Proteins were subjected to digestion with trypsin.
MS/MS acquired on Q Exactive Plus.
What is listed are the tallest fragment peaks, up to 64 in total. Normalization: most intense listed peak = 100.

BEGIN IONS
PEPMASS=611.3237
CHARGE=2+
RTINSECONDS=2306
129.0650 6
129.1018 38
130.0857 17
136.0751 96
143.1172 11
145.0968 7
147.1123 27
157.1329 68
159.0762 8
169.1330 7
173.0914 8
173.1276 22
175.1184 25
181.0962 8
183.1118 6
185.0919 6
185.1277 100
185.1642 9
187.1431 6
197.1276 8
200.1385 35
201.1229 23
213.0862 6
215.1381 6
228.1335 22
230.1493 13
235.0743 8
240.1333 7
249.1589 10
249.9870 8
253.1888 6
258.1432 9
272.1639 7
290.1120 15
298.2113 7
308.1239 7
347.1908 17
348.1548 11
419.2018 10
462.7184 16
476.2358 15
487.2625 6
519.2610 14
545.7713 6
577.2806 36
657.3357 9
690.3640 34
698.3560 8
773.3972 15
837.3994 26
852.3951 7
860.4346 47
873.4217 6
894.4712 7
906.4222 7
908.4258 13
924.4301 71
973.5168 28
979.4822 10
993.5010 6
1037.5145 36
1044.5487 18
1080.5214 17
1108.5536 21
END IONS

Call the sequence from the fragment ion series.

The precursor ion (m/z 611.3237, charge 2+) has a neutral mass of 1220.633 Da.

y-ion series, C-terminus onward, starting at 19.018 (water plus a proton):
y1 147.1123: +128.0945 = K
y3 347.1908: +200.0785 = a gap (could be A + E, in either order)
y4 476.2358: +129.0450 = E
y5 577.2806: +101.0448 = T
y6 690.3640: +113.0834 = L/I
y7 837.3994: +147.0354 = M(+15.99)
y8 924.4301: +87.0307 = S
y9 1037.5145: +113.0844 = L/I
y10 1108.5536: +71.0391 = A
Gap between the last y ion and the whole peptide (MH+): 113.09 = L/I

b fragments, read from the N-terminus, starting with one proton (1.007):
b2 185.1277: +184.1204 = a gap (could be A + L/I, in either order)
b3 298.2113: +113.0836 = L/I

Sequence with mass gaps: LALSM[Oxidation]LTE<200.0785>K. Any L could be I.

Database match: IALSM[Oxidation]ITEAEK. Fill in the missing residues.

Gap 200.0785 -> AE (200.080)
The whole peptide comes to 1220.632 Da, against 1220.633 measured.

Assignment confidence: secure, 99%
Peaks accounted for: y1-H2O = 129.1018, y1-NH3 = 130.0857, y1 = 147.1123, a2 = 157.1329, internal-LS-CO = 173.1276, internal-LS-H2O = 183.1118, b2 = 185.1277, internal-IT-CO = 187.1431, internal-IT-H2O = 197.1276, internal-LS = 201.1229, internal-IT = 215.1381, internal-SM[Oxidation] = 235.0743, y2-H2O = 258.1432, b3 = 298.2113, y3 = 347.1908, internal-LSM[Oxidation] = 348.1548, y7++ = 419.2018, y8++ = 462.7184, y4 = 476.2358, y9-CH4SO++ = 487.2625, y9++ = 519.2610, y10-H2O++ = 545.7713, y5 = 577.2806, y6 = 690.3640, y7-CH4SO = 773.3972, y7 = 837.3994, y8-CH4SO = 860.4346, y8-H2O = 906.4222, y8 = 924.4301, y9-CH4SO = 973.5168, y9 = 1037.5145, y10-CH4SO = 1044.5487, y10 = 1108.5536